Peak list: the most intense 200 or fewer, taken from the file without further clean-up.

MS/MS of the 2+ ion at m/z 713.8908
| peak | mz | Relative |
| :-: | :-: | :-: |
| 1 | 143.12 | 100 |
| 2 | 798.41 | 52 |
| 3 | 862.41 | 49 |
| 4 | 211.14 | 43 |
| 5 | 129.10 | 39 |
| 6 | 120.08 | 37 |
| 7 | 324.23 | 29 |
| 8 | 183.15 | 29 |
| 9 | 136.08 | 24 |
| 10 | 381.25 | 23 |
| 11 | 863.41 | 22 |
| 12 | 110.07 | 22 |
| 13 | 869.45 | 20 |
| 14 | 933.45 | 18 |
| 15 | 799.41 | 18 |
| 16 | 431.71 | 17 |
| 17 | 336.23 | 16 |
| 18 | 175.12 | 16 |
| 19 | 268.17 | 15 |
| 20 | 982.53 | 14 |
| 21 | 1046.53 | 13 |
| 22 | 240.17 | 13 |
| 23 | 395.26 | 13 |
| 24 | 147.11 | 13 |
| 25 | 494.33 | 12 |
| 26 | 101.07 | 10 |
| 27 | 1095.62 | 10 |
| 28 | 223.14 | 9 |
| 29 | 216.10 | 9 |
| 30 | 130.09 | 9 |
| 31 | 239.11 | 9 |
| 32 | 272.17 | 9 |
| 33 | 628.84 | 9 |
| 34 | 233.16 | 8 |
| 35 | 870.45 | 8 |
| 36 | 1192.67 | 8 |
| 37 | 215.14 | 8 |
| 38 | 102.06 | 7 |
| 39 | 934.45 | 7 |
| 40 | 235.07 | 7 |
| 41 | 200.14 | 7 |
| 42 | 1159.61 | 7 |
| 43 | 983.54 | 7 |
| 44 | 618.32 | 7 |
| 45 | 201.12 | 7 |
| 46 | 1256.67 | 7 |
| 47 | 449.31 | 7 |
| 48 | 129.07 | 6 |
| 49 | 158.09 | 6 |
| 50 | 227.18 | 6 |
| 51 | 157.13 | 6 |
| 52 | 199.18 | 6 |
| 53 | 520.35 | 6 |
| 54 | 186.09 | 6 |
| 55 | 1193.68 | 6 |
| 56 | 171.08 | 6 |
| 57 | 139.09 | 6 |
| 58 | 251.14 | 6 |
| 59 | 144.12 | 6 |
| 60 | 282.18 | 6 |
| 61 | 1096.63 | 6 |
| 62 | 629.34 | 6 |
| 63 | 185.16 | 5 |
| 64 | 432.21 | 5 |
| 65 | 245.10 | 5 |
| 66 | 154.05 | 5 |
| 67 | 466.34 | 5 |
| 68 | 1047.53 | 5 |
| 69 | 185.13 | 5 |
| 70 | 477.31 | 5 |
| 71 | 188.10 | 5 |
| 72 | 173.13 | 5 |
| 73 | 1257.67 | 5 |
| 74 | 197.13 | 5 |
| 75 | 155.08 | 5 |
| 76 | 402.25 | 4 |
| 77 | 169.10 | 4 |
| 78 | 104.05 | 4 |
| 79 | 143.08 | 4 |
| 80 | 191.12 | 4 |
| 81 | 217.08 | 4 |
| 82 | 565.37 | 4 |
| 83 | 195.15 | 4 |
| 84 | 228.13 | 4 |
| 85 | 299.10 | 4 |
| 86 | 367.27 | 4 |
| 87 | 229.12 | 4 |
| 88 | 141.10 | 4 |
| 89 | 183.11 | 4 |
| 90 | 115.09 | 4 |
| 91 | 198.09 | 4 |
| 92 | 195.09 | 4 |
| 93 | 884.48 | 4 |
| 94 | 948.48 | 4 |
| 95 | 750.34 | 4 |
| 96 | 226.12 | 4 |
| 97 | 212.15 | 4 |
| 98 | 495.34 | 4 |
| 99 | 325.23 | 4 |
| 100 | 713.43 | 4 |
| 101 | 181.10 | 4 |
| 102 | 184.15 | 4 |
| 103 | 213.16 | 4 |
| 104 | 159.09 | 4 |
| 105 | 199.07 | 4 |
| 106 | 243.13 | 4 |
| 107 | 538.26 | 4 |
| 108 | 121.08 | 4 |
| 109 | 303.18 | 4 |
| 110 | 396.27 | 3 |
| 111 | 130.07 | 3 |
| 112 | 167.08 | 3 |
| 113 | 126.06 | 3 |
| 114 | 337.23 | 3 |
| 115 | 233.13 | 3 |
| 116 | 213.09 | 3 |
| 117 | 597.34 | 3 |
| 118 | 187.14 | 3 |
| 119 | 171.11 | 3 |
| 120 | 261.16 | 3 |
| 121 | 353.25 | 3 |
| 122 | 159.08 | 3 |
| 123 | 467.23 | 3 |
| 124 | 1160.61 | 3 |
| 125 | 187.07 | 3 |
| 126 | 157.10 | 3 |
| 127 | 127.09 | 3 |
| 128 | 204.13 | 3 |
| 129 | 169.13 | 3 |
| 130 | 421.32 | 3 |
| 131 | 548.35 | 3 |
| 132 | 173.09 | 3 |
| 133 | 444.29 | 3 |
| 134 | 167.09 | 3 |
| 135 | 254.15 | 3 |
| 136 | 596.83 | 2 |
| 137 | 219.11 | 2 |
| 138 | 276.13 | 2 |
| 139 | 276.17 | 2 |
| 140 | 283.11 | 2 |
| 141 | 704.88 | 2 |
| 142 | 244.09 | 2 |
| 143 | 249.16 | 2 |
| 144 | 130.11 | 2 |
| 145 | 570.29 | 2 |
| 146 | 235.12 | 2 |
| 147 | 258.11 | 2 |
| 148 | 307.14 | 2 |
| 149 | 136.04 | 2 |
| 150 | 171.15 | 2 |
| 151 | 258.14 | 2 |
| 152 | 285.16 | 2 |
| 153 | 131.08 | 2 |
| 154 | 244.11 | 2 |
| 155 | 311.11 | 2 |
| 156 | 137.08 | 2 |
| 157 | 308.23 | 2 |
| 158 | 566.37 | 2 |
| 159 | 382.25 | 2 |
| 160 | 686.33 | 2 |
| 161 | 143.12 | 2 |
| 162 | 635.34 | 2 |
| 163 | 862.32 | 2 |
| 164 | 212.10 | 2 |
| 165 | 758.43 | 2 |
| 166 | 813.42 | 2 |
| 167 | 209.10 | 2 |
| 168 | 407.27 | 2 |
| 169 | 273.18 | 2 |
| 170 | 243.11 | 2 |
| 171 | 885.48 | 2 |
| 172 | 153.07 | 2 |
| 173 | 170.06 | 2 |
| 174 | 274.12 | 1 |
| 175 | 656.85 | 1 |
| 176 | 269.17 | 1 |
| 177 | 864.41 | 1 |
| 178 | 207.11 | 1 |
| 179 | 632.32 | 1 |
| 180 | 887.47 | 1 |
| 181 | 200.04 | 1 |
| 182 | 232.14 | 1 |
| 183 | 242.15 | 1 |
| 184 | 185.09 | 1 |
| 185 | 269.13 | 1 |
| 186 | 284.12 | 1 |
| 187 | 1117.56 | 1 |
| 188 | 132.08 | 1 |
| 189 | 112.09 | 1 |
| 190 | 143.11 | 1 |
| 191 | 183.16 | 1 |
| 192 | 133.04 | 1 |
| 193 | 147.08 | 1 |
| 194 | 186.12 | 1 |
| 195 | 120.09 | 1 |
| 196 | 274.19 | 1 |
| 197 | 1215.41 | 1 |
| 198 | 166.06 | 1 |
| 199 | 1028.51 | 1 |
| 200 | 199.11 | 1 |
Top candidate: (cam)-LPLLAPM(ox)SEVAGR
Reliability: likely
Marked peaks: 175.12 y1, 232.14 y2, 303.18 y3, 402.25 y4, 618.32 y6, 862.41 y8, 431.71 y8^2+, 933.45 y9, 467.23 y9^2+, 1046.53 y10, 1159.61 y11, 1256.67 y12, 628.84 y12^2+, 171.11 b1, 268.17 b2, 381.25 b3, 494.33 b4, 565.37 b5, 158.09 y1-17, 798.41 y8-64, 869.45 y9-64, 982.53 y10-64, 1028.51 y10-18, 1095.62 y11-64, 1192.67 y12-64, 596.83 y12-64^2+, 143.12 a1, 240.17 a2, 353.25 a3, 466.34 a4, 704.88 prec-18^2+, 228.13 int(VAG), 282.18 int(LAP), 324.23 int(PLL), 395.26 int(PLLA), 102.06 imm(E), 104.05 imm(M), 112.09 imm(R-17), 144.12 a1 13C, 269.17 b2 13C, 325.23 int(PLL) 13C, 382.25 b3 13C, 396.27 int(PLLA) 13C, 432.21 y8^2+ 13C, 495.34 b4 13C, 566.37 b5 13C, 597.34 y12-64^2+ 13C, 629.34 y12^2+ 13C, 799.41 y8-64 13C, 863.41 y8 13C, 864.41 y8 13C2, 870.45 y9-64 13C, 934.45 y9 13C, 983.54 y10-64 13C, 1047.53 y10 13C, 1096.63 y11-64 13C, 1160.61 y11 13C, 1193.68 y12-64 13C, 1257.67 y12 13C

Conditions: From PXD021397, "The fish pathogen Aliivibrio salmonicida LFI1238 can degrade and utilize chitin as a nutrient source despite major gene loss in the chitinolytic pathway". This sample is of Aliivibrio salmonicida LFI1238 origin. Experimental condition: strain: LFI1238; medium: minimal medium with 1% beta-chitin as sole carbon source; time: mid-exponential phase. Enzyme: trypsin. Recorded with HCD fragmentation (instrument: Q Exactive).